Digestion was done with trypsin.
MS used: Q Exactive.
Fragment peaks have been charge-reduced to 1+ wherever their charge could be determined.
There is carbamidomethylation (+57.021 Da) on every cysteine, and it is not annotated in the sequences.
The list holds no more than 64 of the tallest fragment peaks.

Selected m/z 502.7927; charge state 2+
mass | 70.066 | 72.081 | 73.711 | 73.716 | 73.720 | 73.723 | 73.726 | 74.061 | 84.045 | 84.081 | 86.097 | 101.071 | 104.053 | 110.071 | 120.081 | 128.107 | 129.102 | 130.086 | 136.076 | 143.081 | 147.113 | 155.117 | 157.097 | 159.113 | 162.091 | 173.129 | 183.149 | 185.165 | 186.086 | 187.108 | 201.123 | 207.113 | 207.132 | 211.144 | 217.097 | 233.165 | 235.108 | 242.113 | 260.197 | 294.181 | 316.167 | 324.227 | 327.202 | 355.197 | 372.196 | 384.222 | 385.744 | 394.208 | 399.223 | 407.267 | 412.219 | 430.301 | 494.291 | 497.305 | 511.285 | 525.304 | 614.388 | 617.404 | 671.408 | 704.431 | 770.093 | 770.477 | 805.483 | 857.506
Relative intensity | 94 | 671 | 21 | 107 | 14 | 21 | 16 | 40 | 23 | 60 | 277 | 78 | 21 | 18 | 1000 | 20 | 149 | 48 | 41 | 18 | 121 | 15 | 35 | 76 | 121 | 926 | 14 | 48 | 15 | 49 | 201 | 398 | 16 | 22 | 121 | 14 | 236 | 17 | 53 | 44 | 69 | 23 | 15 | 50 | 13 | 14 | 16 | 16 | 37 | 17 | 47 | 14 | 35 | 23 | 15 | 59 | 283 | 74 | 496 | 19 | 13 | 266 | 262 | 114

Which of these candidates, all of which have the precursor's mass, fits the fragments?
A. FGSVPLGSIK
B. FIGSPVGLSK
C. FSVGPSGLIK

Final answer: C, FSVGPSGLIK. Matched b and y ion counts: 4 for A, 2 for B and 9 for C.

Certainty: confident
Labelled peaks:
ion	m/z
y1	147.11
y2	260.20
y4	430.30
y6	614.39
y7	671.41
y8	770.48
y8²⁺	385.74
y9	857.51
b2	235.11
y1-H2O	129.10
y1-NH3	130.09
y7-H2O²⁺	327.20
b2-H2O	217.10
b3-H2O	316.17
a2	207.11
internal-VG	157.10
internal-SV-CO	159.11
internal-SV	187.11
internal-GPS	242.11
internal-PSGL	355.20
P immonium	70.07
V immonium	72.08
K-NH3 immonium	84.08
L/I immonium	86.10
F immonium	120.08